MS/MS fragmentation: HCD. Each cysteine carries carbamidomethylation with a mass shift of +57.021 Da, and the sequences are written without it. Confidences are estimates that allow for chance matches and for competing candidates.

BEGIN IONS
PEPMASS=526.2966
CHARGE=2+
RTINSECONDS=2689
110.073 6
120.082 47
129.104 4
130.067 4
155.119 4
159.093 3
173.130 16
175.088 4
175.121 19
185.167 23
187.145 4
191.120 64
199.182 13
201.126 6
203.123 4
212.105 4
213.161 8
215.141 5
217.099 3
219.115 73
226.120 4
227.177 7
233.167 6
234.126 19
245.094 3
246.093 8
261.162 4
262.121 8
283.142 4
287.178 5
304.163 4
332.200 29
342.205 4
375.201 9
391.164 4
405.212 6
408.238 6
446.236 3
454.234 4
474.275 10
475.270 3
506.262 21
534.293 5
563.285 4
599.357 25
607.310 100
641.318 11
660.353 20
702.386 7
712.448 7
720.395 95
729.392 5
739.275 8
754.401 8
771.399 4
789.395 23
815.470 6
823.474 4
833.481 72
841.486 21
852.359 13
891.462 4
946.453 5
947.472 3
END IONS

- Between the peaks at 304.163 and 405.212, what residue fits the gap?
  Gap: 101.049 | Match: threonine (T) | Residue mass: 101.048

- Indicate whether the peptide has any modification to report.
  No modification to report.

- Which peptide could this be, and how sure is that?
  - AFLLTTTER - very high

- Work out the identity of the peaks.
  {"175.121": "y1", "304.163": "y2", "405.212": "y3", "506.262": "y4", "607.310": "y5", "720.395": "y6", "833.481": "y7", "219.115": "b2", "332.200": "b3", "702.386": "y6-H2O", "815.470": "y7-H2O", "408.238": "y7-H2O^2+", "191.120": "a2", "187.145": "internal LT-CO", "199.182": "internal LL-CO", "215.141": "internal LT", "227.177": "internal LL", "233.167": "internal FL-CO", "261.162": "internal FL", "120.082": "F immonium"}

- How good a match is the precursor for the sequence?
  theoretical_mz=526.2928; error=+7.3 ppm.

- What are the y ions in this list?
  y1, y2, y3, y4, y5, y6 and y7.

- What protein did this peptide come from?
  Docking protein 3 (DOK3, Q7L591), residues 150 to 158.

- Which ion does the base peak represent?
  m/z: 607.310 | Ion: y5 | Description: the last 5 residues (TTTER), charge 1+